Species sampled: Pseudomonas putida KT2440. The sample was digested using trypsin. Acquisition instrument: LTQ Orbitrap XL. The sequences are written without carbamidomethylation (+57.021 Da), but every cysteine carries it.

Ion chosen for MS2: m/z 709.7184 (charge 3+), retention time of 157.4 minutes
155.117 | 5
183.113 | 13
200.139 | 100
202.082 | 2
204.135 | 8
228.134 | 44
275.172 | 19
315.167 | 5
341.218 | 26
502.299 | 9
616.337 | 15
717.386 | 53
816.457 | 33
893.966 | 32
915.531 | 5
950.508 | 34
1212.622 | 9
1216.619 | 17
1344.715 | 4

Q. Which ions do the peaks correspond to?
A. 200.139 a2, 202.082 internal-SN, 204.135 y2, 228.134 b2, 275.172 y3, 315.167 internal-LSN, 341.218 b3, 502.299 y6, 616.337 y7, 717.386 y8, 816.457 y9, 893.966 y18²⁺, 915.531 y10, 950.508 y19²⁺, 1212.622 b11, 1216.619 y13, 1344.715 y14

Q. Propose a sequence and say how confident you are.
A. NLLSNLQKGDEVVTNGGIAGK (confidence 99%)

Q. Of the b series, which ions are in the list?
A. b2, b3 and b11.

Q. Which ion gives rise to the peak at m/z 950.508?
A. The peak at m/z 950.508 comes from y19²⁺, that is, the last 19 residues (LSNLQKGDEVVTNGGIAGK), charge 2+.

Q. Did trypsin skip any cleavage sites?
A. The enzyme failed to cut after K8, giving a count of 1.

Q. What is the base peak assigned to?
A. The peak at m/z 200.139 is a2: the first 2 residues (NL), charge 1+, minus CO.